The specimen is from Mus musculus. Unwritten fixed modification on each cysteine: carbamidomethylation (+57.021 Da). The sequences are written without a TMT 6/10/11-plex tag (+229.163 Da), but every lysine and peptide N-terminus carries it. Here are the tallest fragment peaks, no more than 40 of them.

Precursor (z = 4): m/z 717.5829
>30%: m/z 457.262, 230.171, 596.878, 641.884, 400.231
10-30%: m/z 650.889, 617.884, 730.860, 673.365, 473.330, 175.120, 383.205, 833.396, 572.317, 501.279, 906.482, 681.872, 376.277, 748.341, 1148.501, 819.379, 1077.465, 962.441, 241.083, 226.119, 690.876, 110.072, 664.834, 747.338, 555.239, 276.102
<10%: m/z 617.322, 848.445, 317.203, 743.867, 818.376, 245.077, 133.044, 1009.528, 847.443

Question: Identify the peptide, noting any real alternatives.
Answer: SGT[Phospho]PPRPGSVTNMQADECTATPQR
Match confidence: highly likely
Also possible: nothing close

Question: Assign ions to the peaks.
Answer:
* 133.044 = imm(C(cam))
* 175.120 = y1
* 226.119 = internal PQ
* 230.171 = whole tag
* 245.077 = internal DE
* 317.203 = b1
* 383.205 = y3-NH3
* 400.231 = y3
* 457.262 = b3-H3PO4
* 501.279 = y4
* 555.239 = b3
* 572.317 = y5
* 664.834 = b11-H2O²⁺
* 673.365 = y6
* 681.872 = b12-H3PO4²⁺
* 730.860 = b12²⁺
* 833.396 = y7
* 962.441 = y8
* 1077.465 = y9
* 1148.501 = y10

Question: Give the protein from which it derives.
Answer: Serine/arginine repetitive matrix protein 2 (Srrm2, Q8BTI8), residues 821 to 844.

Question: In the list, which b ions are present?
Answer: b1, b3 and b12.